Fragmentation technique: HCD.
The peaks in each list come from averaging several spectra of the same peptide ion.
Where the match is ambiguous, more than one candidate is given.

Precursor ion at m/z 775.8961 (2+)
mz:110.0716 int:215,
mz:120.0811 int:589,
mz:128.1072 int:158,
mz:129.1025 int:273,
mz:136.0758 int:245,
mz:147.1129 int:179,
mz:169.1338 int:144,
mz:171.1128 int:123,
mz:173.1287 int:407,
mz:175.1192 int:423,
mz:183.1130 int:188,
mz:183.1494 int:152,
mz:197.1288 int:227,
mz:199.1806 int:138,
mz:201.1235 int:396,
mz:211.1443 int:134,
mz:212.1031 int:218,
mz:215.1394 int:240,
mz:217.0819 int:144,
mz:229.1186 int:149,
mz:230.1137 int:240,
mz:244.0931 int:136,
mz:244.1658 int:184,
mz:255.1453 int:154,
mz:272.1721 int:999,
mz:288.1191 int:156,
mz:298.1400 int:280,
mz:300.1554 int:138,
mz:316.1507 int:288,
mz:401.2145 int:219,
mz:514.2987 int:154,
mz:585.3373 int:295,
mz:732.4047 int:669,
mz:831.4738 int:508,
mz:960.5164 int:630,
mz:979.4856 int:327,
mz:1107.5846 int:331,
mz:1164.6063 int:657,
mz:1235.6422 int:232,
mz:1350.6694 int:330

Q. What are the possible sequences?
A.
- VTDAGFEVFALEPR (very high)

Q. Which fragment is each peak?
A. imm F = 120.0811, a2+ = 173.1287, y1+ = 175.1192, b2-H2O+ = 183.1130, b2+ = 201.1235, TD internal = 217.0819, EV internal = 229.1186, DAG internal = 244.0931, y2-NH3+ = 255.1453, y2+ = 272.1721, TDA internal = 288.1191, b3-H2O+ = 298.1400, b3+ = 316.1507, y3+ = 401.2145, y4+ = 514.2987, y5+ = 585.3373, y6+ = 732.4047, y7+ = 831.4738, y8+ = 960.5164, y9+ = 1107.5846, y10+ = 1164.6063, y11+ = 1235.6422, y12+ = 1350.6694

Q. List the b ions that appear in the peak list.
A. b2 and b3.